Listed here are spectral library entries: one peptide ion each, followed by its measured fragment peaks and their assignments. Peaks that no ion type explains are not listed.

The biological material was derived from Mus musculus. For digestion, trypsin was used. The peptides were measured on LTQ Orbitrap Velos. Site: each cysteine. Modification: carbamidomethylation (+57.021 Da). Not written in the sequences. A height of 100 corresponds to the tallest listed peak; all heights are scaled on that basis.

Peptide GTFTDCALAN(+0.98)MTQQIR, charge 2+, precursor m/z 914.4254
(120.081 39) "Imm-F", (133.043 4) "Imm-C(cam)", (159.077 4) "b2+", (175.119 16) "y1+", (221.129 6) "internal-TF-CO",
(231.113 3) "internal-TF-H2O", (232.076 6) "internal-CA", (249.123 8) "internal-TF", (276.067 3) "internal-DC", (288.135 19) "b3-H2O+",
(288.204 6) "y2+", (345.158 6) "internal-CAL", (346.138 5) "internal-FTD-H2O", (347.102 6) "internal-DCA", (364.148 6) "internal-FTD",
(389.183 5) "b4-H2O+", (407.193 6) "b4+", (416.262 10) "y3+", (448.150 4) "internal-TDCA", (460.185 4) "internal-DCAL",
(504.210 7) "b5-H2O+", (522.215 3) "b5+", (544.321 11) "y4+", (645.368 19) "y5+", (735.274 7) "b7-H2O+",
(753.287 4) "b7+", (776.409 40) "y6+", (891.436 60) "y7+", (962.474 100) "y8+", (1058.534 4) "y9-NH3+",
(1075.557 66) "y9+", (1146.594 42) "y10+", (1306.628 32) "y11+", (1421.652 31) "y12+", (1522.705 15) "y13+"
Assignment confidence: confident, 99%